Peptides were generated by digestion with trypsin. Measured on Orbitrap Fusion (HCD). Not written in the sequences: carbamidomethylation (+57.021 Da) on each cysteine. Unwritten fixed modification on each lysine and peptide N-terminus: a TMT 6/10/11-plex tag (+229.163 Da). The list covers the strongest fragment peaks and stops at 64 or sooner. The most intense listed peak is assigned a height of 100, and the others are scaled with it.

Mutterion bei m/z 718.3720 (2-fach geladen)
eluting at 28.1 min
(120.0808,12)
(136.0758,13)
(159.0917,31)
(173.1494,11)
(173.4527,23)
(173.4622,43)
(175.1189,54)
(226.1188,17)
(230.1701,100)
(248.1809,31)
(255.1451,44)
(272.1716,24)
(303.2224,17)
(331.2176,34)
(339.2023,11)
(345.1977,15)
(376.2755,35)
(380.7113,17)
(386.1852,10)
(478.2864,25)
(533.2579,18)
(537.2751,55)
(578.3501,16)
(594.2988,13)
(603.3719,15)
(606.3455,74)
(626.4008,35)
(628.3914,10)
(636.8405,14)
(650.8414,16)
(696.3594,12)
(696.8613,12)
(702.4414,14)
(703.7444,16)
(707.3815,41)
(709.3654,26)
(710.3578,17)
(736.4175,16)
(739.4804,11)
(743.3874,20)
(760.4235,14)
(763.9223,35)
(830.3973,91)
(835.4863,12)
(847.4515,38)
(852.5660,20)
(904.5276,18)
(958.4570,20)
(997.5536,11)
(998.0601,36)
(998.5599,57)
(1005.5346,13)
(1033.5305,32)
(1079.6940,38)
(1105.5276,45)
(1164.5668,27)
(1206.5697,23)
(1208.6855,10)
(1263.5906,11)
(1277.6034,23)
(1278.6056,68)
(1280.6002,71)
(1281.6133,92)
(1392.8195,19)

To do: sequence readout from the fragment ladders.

Neutral mass 1434.729 Da (precursor m/z 718.3720, 2+).

y series (read from the C-terminus; start 19.018, water plus a proton):
y1 175.1189: +156.1011 = R
y2 272.1716: +97.0527 = P
y(n) 830.3973: +558.2257 = a stretch of undetermined residues
y(n) 958.4570: +128.0597 = Q
y(n) 1105.5276: +147.0706 = F
Spacing between the final y ion and MH+: 330.21 = T with the terminal +229.16

Reading from the N-terminal end, the b series starts at a proton (1.007):
b1 331.2176: +330.2103 = T with the terminal +229.16
b2 478.2864: +147.0688 = F
b3 606.3455: +128.0591 = Q
b5 760.4235: +154.0780 = a gap that fits G + P (order open)
b6 847.4515: +87.0280 = S
b7 1033.5305: +186.0790 = W
b8 1164.5668: +131.0363 = M
From the final b ion to the whole peptide (MH+ minus water): 253.16 = a gap that fits P + R (order open)

Putting the steps together: TFQ(154.0780 Da)SWMPR. This is not a full sequence.

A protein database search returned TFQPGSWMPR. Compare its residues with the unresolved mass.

The gap of 154.0780 is PG, calculated 154.074.
Calculated mass 1434.728 Da; observed 1434.729 Da.

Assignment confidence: confident, 99%
Interpreted peaks: 120.0808 = Imm-F | 159.0917 = Imm-W | 175.1189 = y1 | 230.1701 = cleaved tag | 255.1451 = y2-NH3 | 272.1716 = y2 | 303.2224 = a1 | 331.2176 = b1 | 386.1852 = y3-NH3 | 478.2864 = b2 | 578.3501 = a3 | 606.3455 = b3 | 709.3654 = parent-H2O++ | 743.3874 = b5-NH3 | 760.4235 = b5 | 830.3973 = y7 | 847.4515 = b6 | 958.4570 = y8 | 1005.5346 = a7 | 1033.5305 = b7 | 1105.5276 = y9 | 1164.5668 = b8